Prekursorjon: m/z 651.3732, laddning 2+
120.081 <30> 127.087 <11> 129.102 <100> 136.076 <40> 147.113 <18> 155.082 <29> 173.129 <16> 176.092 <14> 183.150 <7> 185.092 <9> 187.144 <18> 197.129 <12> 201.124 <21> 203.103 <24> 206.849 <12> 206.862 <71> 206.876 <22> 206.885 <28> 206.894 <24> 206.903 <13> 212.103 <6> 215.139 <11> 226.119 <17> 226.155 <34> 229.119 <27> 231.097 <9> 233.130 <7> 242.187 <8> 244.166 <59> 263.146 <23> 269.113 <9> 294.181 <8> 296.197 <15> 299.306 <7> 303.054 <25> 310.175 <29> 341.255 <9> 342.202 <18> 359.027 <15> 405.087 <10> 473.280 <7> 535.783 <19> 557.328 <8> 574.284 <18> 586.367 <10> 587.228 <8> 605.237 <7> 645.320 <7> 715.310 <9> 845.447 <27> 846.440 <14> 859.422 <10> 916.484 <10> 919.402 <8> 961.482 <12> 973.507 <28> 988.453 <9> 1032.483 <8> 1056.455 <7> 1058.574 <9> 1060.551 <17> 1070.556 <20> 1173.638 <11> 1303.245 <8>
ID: KLVSESSDVLPK, probable
Modified residues: none
Formula: C57H100N14O20
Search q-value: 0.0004
From protein: Keratin, type II cytoskeletal 8 (KRT8, P05787)
Protein's organism: Homo sapiens
Precursor neutral mass: 1300.732 Da
Peptide ends: one end was not made by the enzyme
Order taken from the database: S4-E5, S6-L10
Matched peaks: 147.11 y1; 244.17 y2; 961.48 y9; 1060.55 y10; 1173.64 y11; 242.19 b2; 341.26 b3; 557.33 b5; 1058.57 b10; 129.10 y1-H2O; 226.16 y2-H2O

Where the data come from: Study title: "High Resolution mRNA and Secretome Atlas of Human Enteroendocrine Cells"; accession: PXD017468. Biological source: Homo sapiens. Conditions of this sample: material: organoid conditioned medium; treatment: forskolin; dose: 10 µM; time: 24 h secretion after 5 days differentiation; extract: 10 kDa filtrate, endogenous peptides. The sample was digested using trypsin. Which instrument and fragmentation? Q Exactive HF and HCD.